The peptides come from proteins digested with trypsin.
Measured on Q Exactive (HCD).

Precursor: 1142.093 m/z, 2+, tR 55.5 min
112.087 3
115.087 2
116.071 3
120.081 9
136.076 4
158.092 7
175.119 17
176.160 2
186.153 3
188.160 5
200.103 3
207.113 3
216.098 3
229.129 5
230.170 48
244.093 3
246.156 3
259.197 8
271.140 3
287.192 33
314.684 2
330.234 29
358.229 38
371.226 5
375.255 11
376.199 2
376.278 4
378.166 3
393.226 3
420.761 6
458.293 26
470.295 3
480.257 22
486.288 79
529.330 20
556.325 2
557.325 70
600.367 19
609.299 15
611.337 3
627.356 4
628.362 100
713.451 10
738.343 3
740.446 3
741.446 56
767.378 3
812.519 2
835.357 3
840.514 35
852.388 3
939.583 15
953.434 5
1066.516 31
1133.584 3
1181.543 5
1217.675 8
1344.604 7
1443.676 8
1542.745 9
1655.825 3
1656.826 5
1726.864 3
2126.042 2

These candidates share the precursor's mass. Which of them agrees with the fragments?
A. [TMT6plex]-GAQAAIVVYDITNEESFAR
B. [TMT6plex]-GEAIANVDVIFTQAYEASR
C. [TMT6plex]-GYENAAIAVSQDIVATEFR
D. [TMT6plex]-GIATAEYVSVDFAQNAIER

A, peptide [TMT6plex]-GAQAAIVVYDITNEESFAR. b and y ions matched to peaks: 24 for A, 3 for B, 2 for C and 2 for D.

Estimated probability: 99%
Identified fragments: y1 (175.119), y2 (246.156), y3 (393.226), y4 (480.257), y5 (609.299), y6 (738.343), y7 (852.388), y8 (953.434), y9 (1066.516), y10 (1181.543), y11 (1344.604), y12 (1443.676), y13 (1542.745), y14 (1655.825), y15 (1726.864), b1 (287.192), b2 (358.229), b3 (486.288), b4 (557.325), b5 (628.362), b6 (741.446), b7 (840.514), b8 (939.583), b10 (1217.675), y1-17 (158.092), y2-17 (229.129), y3-17 (376.199), y7-17 (835.357), b5-17 (611.337), a1 (259.197), a2 (330.234), a3 (458.293), a4 (529.330), a5 (600.367), a6 (713.451), a7 (812.519), prec-17^2+ (1133.584), internal AQ (200.103), internal TN (216.098), internal NE (244.093), internal AQA (271.140), internal VYD (378.166), imm(R-17) (112.087), imm(F) (120.081), imm(Y) (136.076), intact tag (230.170), y14 iso1 (1656.826)